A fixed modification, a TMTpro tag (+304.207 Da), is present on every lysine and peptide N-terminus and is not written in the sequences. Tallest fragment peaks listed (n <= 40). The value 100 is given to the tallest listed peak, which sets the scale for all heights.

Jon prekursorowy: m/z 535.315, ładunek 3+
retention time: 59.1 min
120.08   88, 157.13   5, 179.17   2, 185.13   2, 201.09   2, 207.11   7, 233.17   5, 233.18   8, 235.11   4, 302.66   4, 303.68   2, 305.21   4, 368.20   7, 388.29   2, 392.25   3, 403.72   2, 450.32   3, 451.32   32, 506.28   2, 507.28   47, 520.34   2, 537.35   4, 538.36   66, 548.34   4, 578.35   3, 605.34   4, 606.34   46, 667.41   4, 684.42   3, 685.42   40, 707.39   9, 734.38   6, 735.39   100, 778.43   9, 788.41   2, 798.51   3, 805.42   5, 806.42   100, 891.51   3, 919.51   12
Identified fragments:
b4 735.39
b5 806.42
imm. F 120.08
y2 538.36
b2 507.28
b3 606.34
y3 685.42
y1 451.32
b6 919.51
a4 707.39
a5 778.43
FS-CO internal 207.11
AI-CO internal 157.13
FS internal 235.11
whole tag 305.21
y3-H2O 667.41
a3 578.35
y4 798.51
a6 891.51
b1 392.25
EA internal 201.09
y2-H2O 520.34
AI internal 185.13
b5-H2O 788.41
Peptide call: SDVEAIFSK
Probability: 99%
Explained intensity: 90%
Backbone bonds with an ion: 8 of 8
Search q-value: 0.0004
Protein match: Heterogeneous nuclear ribonucleoproteins C1/C2 (Hnrnpc, Q9Z204)
Taxon: Mus musculus
Precursor neutral mass: 1602.923 Da
Residues the ladder does not order: none

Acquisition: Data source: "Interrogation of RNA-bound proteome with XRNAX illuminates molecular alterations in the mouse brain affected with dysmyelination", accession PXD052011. The sample comes from Mus musculus. Sample conditions: material: whole brain. For digestion, trypsin was used. The instrument in this experiment was Q Exactive HF-X; ions were fragmented by HCD.